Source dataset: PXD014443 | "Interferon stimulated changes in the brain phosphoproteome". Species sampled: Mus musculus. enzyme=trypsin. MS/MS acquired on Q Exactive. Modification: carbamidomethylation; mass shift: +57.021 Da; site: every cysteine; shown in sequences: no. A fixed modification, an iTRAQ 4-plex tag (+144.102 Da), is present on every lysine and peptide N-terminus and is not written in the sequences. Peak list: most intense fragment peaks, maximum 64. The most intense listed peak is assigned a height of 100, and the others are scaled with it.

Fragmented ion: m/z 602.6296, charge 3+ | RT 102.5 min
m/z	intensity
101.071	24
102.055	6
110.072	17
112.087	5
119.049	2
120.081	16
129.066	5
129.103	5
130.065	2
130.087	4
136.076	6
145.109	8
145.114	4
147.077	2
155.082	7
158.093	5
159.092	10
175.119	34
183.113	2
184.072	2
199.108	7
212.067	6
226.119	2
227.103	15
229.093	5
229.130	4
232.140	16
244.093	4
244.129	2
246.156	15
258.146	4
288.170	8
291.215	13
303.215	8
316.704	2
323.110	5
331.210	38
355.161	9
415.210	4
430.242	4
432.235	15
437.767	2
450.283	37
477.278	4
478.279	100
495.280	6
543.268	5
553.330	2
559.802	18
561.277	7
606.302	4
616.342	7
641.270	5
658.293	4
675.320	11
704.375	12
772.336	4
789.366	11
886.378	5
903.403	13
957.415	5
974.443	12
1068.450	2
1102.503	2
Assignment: SVFPEQANNNEWAR
Confidence: almost certain, 99%
Molecular formula: C76[13C]3H116N23[15N]O25 | Calculated mass: 1804.8614 Da | Error: +3.1 ppm | Protein: 26S proteasome non-ATPase regulatory subunit 3 (Psmd3, P14685) | Species: Mus musculus | Neutral mass: 1804.867 Da | Residues whose order the peaks leave open: P4-E5
Ions assigned: imm Q 101.071 | imm E 102.055 | imm R-NH3 112.087 | imm F 120.081 | whole tag 145.109 | y1-NH3 158.093 | imm W 159.092 | y1 175.119 | internal-PE-CO 199.108 | internal-PE 227.103 | internal-NN 229.093 | y2-NH3 229.130 | b1 232.140 | internal-NE 244.093 | y2 246.156 | a2 303.215 | b2 331.210 | internal-PEQ 355.161 | y3-NH3 415.210 | y3 432.235 | a3 450.283 | b3 478.279 | y4-H2O 543.268 | y4 561.277 | y5-NH3 658.293 | y5 675.320 | b5 704.375 | y6-NH3 772.336 | y6 789.366 | y7-NH3 886.378 | y7 903.403 | y8-NH3 957.415 | y8 974.443 | y9 1102.503